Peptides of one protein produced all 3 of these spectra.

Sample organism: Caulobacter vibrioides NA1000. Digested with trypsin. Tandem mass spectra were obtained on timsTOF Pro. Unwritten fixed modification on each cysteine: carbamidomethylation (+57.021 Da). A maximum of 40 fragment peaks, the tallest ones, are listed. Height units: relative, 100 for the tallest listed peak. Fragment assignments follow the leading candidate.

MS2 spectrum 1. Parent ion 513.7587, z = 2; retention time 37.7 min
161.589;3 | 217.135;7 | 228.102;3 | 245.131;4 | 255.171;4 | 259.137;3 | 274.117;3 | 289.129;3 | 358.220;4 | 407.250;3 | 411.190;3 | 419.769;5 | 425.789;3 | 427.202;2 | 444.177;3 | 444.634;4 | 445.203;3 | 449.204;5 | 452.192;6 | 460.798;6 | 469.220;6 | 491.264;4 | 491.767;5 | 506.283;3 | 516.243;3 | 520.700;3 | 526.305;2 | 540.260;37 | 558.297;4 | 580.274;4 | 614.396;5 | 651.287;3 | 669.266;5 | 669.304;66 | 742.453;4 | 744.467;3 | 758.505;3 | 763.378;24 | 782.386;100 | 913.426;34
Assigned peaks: [(469.220, "y3"), (540.260, "y4"), (669.304, "y5"), (782.386, "y6"), (913.426, "y7"), (245.131, "b2"), (358.220, "b3"), (558.297, "b5"), (289.129, "y2-17"), (452.192, "y3-17"), (651.287, "y5-18"), (217.135, "a2")]
Best candidate: LMLEAYMR (99%)

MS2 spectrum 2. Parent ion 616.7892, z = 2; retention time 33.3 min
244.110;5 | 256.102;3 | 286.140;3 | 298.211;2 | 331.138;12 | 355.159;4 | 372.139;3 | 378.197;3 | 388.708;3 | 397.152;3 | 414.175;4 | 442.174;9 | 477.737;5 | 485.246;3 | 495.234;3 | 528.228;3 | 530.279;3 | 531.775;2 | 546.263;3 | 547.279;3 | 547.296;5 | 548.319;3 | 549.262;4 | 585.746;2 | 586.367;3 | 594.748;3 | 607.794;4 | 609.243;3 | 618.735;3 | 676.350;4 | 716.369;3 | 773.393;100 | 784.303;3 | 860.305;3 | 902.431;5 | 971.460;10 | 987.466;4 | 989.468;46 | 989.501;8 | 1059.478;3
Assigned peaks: [(547.296, "y4"), (676.350, "y5"), (773.393, "y6"), (902.431, "y7"), (989.468, "y8"), (495.234, "y8^2"), (244.110, "b2"), (331.138, "b3"), (530.279, "y4-17"), (378.197, "y6-18^2"), (971.460, "y8-18"), (442.174, "b4-18"), (607.794, "p-18^2"), (355.159, "internal PEQ")]
Best candidate: GWSEPEQLMR (99%)

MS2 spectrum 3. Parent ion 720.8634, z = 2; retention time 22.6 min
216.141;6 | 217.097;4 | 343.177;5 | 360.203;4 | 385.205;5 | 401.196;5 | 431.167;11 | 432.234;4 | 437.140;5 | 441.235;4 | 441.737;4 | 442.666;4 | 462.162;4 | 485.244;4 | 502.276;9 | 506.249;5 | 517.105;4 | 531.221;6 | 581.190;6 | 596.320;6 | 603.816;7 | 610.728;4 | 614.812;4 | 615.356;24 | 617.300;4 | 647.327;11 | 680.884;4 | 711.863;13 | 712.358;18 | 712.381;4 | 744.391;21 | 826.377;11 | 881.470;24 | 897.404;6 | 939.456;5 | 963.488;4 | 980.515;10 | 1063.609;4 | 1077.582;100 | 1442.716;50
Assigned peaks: [(360.203, "y3"), (502.276, "y5"), (615.356, "y6"), (744.391, "y7"), (881.470, "y8"), (441.235, "y8^2"), (980.515, "y9"), (1077.582, "y10"), (603.816, "y11^2"), (647.327, "y12^2"), (826.377, "b7"), (939.456, "b8"), (343.177, "y3-17"), (485.244, "y5-17"), (432.234, "y8-18^2"), (963.488, "y9-17"), (217.097, "b2-18"), (711.863, "p-18^2"), (712.358, "p-17^2")]
Best candidate: FSEPVHEIAAQGR (99%)

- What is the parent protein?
  TetR-family transcriptional regulator (CCNA_01248, A0A0H3C8Z6).

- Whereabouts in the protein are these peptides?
  LMLEAYMR (100-107), FSEPVHEIAAQGR (146-158), GWSEPEQLMR (189-198).

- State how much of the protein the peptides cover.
  The coverage comes to 31 of 211 residues, or 15%.